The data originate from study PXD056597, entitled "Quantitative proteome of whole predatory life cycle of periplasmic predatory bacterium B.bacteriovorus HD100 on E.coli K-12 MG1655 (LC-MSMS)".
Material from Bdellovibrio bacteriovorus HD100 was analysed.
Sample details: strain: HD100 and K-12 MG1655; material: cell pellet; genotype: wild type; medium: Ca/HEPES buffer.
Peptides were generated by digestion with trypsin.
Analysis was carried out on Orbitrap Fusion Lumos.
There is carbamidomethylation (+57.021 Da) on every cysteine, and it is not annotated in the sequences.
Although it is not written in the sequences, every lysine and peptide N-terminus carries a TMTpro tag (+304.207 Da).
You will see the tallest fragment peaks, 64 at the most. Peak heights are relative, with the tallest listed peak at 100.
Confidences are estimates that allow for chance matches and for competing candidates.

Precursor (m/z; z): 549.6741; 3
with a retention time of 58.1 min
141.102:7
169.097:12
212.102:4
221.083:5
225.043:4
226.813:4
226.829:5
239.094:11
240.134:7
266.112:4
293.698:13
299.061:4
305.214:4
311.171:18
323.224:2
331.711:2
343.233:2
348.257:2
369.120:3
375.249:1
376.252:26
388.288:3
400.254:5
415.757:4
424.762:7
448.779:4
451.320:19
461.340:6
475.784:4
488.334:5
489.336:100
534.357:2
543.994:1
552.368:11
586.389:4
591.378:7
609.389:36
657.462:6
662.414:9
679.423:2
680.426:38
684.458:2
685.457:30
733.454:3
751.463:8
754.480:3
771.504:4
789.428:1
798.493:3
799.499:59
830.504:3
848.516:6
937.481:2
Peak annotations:
451.320,y1 +K
552.368,y2 +T
609.389,y3 +G
680.426,y4 +A
751.463,y5 +A
848.516,y6 +P
424.762,y6(2+)
376.252,b1 +A
489.336,b2 +I
586.389,b3 +P
685.457,b4 +V
799.499,b5 +N
534.357,y2-H2O
591.378,y3-H2O
662.414,y4-H2O
331.711,y4-H2O(2+)
733.454,y5-H2O
830.504,y6-H2O
415.757,y6-H2O(2+)
348.257,a1
461.340,a2
657.462,a4
771.504,a5
543.994,prec-NH3(3+)
141.102,PA-CO internal
169.097,PA internal
212.102,NP internal
240.134,PAA internal
311.171,PVN internal
305.214,tag ion
Best match: AIPVNPAAGTK
Chance of being right: 0.99
Alternative assignments: none
Formula: C62[13C]14H129N15[15N]4O20 | Theoretical neutral mass: 1646.0012 Da | Precursor error: -0.5 ppm | Explained intensity: 83% | Bonds covered: 10 of 10 | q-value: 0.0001 | Protein's organism: Bdellovibrio bacteriovorus | Order not fixed by the main ion series: none